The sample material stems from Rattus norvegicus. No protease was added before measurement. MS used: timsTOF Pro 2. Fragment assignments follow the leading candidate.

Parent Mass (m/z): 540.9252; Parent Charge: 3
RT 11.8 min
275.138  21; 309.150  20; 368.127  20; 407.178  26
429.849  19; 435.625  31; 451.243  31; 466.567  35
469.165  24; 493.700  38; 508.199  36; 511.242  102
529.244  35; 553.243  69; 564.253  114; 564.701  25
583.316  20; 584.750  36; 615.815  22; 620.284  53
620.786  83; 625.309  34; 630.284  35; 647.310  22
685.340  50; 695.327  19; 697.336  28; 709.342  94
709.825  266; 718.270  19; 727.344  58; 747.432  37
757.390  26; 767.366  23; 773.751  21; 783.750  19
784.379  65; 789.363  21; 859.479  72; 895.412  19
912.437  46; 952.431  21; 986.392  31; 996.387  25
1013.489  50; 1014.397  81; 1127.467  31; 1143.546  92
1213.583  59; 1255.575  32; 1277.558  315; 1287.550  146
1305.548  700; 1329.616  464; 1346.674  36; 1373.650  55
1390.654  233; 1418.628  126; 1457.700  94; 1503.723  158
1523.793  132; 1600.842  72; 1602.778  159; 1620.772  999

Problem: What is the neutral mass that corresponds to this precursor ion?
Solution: Subtract 1.00728 from the m/z and multiply the result by 3: 1619.754 Da.

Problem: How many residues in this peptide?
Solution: It contains 14 residues.

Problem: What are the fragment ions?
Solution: 784.379 y7, 912.437 y8 +Q, 1329.616 y12, 1457.700 y13 +K, 407.178 b3 +YKD, 709.342 b6 +SSK, 952.431 b8 +QD, 584.750 b10^2 +ES, 1305.548 b11 +H, 1418.628 b12 +L, 709.825 b12^2, 895.412 y8-NH3, 275.138 b2-NH3, 1287.550 b11-H2O, 1277.558 a11, 1390.654 a12, 1620.772 prec, 469.165 internal DESH

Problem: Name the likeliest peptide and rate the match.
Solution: YKDSSKQDESHLLA
Probability correct: 99%
Next best: nothing close

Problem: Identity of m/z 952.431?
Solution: Peak at m/z 952.431, assigned b8: the first 8 residues (YKDSSKQD), charge 1+.

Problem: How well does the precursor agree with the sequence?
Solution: Calculated m/z 540.9336 implies an error of -15.6 ppm.

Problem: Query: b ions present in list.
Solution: b3, b6, b8, b10, b11 and b12.

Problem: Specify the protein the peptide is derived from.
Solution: Proenkephalin-A (Penk, P04094), residues 84 to 97.